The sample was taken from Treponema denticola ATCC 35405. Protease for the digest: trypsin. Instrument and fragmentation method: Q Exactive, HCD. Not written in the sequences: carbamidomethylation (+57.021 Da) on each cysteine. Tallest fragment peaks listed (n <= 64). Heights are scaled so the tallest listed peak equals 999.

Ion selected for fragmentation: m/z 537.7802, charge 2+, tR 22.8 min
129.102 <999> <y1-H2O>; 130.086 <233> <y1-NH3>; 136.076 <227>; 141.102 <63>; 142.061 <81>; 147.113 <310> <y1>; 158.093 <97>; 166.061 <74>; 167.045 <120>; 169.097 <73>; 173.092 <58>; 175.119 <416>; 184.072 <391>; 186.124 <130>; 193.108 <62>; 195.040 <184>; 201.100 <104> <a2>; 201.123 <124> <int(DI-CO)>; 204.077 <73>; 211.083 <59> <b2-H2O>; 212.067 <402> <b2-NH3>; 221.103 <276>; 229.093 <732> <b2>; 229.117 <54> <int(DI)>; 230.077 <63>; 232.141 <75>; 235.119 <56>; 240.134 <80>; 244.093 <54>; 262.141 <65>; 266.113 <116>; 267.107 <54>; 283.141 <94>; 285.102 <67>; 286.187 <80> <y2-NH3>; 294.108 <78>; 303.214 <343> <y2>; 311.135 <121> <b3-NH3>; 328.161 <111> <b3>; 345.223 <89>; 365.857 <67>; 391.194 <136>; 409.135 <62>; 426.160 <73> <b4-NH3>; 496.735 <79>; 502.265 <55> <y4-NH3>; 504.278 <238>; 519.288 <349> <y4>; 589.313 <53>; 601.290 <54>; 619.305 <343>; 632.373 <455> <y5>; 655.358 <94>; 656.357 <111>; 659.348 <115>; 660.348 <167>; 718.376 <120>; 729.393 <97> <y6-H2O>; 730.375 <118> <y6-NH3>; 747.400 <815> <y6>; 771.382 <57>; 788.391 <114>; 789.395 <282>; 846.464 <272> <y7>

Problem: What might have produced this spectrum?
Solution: NNVDITDRK
Confidence: 0.99
Runners-up: none found